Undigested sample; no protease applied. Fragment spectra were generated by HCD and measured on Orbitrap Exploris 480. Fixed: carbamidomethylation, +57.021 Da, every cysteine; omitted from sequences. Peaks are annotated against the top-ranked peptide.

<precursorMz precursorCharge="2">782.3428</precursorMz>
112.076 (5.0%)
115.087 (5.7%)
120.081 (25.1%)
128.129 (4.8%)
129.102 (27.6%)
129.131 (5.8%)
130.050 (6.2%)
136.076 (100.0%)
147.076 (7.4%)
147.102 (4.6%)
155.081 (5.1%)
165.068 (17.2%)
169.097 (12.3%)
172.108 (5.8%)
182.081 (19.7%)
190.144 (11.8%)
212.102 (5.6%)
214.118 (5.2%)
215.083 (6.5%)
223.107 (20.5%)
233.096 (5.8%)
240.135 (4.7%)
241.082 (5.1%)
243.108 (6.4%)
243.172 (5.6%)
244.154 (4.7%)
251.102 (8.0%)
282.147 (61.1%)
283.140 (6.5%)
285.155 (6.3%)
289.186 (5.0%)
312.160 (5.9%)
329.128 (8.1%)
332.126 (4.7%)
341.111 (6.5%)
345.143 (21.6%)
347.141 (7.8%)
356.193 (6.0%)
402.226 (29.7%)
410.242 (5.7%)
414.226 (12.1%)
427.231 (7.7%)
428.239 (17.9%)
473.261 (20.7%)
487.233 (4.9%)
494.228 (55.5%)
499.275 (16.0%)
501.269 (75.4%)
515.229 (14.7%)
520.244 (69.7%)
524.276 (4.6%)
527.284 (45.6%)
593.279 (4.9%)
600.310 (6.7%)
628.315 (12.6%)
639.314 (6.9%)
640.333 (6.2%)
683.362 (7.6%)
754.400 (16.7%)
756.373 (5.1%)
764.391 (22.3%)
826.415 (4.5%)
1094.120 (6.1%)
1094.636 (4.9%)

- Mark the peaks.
  120.081 is immonium F; 136.076 is immonium Y; 182.081 is y1; 215.083 is b2-H2O; 233.096 is b2; 283.140 is int(NPA); 329.128 is b3-H2O; 345.143 is y2; 347.141 is b3; 356.193 is int(IQN); 410.242 is int(PAIQ); 427.231 is int(AIQN); 487.233 is a5; 515.229 is b5; 628.315 is b6; 639.314 is int(PAIQND); 756.373 is b7

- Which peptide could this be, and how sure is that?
  MTNPAIQNDFSYY (99%)